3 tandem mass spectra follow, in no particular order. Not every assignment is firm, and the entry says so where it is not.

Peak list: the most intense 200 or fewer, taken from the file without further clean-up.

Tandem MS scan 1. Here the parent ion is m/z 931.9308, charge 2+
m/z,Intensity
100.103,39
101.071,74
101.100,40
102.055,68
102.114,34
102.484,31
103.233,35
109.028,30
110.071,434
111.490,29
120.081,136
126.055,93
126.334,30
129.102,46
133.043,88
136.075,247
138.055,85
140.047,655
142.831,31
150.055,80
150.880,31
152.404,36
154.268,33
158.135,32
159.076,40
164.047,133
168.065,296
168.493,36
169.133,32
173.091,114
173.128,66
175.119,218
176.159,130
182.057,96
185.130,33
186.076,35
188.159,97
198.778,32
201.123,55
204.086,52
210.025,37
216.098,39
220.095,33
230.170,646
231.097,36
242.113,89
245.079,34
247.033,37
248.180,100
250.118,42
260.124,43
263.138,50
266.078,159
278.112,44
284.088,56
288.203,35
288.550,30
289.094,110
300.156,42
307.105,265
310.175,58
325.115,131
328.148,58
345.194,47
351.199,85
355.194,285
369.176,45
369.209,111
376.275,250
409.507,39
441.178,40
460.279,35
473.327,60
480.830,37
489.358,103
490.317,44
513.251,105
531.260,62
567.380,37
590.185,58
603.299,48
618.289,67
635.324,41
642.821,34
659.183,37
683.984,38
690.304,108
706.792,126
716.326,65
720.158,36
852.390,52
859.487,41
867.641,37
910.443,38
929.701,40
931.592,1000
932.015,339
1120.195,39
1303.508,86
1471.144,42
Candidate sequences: unidentified

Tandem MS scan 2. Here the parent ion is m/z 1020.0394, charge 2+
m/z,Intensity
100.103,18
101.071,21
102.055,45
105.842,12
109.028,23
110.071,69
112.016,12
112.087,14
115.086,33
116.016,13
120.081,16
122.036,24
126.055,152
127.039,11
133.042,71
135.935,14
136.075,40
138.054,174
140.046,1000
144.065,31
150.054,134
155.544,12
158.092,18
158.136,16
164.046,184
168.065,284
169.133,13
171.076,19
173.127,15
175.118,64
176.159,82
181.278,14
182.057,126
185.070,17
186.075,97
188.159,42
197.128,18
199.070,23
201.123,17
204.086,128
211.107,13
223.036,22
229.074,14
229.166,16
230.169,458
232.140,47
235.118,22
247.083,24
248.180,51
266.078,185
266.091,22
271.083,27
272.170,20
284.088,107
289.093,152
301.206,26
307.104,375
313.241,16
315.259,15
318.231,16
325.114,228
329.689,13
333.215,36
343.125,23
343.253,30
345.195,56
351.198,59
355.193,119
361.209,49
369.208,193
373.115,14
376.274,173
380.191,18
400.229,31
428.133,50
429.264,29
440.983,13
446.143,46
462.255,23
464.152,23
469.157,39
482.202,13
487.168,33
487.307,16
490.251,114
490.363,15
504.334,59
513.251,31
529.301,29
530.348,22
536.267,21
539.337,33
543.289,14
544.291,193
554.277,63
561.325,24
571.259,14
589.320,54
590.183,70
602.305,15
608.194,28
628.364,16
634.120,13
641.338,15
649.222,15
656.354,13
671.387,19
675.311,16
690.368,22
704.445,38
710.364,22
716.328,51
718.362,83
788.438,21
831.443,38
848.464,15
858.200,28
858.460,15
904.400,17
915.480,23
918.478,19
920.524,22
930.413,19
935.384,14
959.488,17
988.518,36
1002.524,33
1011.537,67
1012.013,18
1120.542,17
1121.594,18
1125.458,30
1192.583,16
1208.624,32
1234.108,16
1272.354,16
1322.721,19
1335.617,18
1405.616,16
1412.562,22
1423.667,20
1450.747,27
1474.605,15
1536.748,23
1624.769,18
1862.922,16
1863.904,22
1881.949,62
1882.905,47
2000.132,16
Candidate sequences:
1. [TMT6plex]-MEVELSSNSESLQK[TMT6plex], probability 0.90
Assignments:
101.071: Imm-Q
102.055: Imm-E
230.169: cleaved tag
333.215: a_1
361.209: b_1
376.274: y_1
462.255: a_2
487.307: y_2-NH3
490.251: b_2
504.334: y_2
561.325: a_3
589.320: b_3
690.368: a_4
704.445: y_4
718.362: b_4
831.443: b_5
918.478: b_6
920.524: y_6
1121.594: y_8
1208.624: y_9
1335.617: b_10
1405.616: b_11-NH3
1450.747: y_11

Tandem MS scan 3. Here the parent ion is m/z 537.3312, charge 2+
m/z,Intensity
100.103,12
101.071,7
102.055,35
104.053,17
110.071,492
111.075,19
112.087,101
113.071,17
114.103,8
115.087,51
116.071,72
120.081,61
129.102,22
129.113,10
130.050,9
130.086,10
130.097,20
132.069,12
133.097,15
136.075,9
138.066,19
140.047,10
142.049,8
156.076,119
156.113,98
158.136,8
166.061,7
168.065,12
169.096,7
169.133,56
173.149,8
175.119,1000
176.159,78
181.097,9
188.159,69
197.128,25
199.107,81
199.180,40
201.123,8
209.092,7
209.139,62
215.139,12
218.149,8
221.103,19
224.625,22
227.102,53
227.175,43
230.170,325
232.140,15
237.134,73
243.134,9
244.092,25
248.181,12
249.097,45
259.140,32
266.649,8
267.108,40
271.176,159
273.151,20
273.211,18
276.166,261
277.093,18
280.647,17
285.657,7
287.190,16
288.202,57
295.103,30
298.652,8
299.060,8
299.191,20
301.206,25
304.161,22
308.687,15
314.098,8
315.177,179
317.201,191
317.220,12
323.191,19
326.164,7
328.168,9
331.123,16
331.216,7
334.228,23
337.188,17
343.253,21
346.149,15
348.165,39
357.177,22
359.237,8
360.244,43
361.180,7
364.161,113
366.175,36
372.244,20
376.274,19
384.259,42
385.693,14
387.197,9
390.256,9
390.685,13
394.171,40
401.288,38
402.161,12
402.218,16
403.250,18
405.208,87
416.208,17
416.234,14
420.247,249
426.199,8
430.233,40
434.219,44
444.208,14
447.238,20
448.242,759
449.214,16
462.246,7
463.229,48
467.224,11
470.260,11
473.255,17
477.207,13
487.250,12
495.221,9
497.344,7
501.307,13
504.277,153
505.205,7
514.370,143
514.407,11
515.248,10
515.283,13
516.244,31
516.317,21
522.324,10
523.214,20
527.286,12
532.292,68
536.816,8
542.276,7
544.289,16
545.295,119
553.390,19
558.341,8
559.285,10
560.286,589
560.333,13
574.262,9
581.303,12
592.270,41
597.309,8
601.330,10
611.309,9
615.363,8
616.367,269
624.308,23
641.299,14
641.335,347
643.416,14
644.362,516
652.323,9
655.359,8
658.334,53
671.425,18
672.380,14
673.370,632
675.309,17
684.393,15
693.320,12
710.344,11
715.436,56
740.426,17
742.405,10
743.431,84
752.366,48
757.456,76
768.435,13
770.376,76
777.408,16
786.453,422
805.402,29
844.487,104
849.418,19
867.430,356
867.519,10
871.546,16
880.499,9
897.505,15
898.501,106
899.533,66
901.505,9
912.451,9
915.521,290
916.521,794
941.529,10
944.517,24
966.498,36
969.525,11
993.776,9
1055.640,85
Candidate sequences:
1. [TMT6plex]-SNEIILR, probability 0.70
Assignments:
102.055: Imm-E
112.087: Imm-R-NH3
129.113: Imm-R
175.119: y_1
230.170: cleaved tag
271.176: y_2-NH3
288.202: y_2
317.201: b_1
357.177: internal NEI
384.259: y_3-NH3
401.288: y_3
403.250: a_2
470.260: internal NEII
497.344: y_4-NH3
514.370: y_4
532.292: a_3
542.276: b_3-H2O
560.286: b_3
643.416: y_5
655.359: b_4-H2O
673.370: b_4
740.426: y_6-NH3
757.456: y_6
786.453: b_5
871.546: a_6
899.533: b_6

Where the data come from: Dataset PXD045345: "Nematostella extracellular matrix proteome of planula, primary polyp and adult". Sample: Nematostella vectensis. Proteolysis: trypsin. MS used: Q Exactive.